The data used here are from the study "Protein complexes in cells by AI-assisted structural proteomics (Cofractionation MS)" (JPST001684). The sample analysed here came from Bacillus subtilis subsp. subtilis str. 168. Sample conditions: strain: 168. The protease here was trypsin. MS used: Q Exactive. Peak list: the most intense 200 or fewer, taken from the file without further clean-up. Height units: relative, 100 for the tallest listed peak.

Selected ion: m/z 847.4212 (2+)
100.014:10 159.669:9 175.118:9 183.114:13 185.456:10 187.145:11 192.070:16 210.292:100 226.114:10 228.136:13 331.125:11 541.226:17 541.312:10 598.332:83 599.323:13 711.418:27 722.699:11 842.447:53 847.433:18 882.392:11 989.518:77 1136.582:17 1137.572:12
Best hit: AGVTDNFFMIGGHSLK
Chance of being right: 0.90
Competing matches: none in contention
Molecular formula: C76H116N20O22S
Calculated mass: 1692.8294 Da
Backbone bonds with an ion: 7 of 15
Organism: Bacillus subtilis
Measured neutral mass: 1692.828 Da
Stretches of unproven order: A1-V3, T4-N6, G12-K16
Fragment matches: y5 541.312; y6 598.332; y7 711.418; y8 842.447; y9 989.518; y10 1136.582; b3 228.136; b6-NH3 541.226; internal TDN 331.125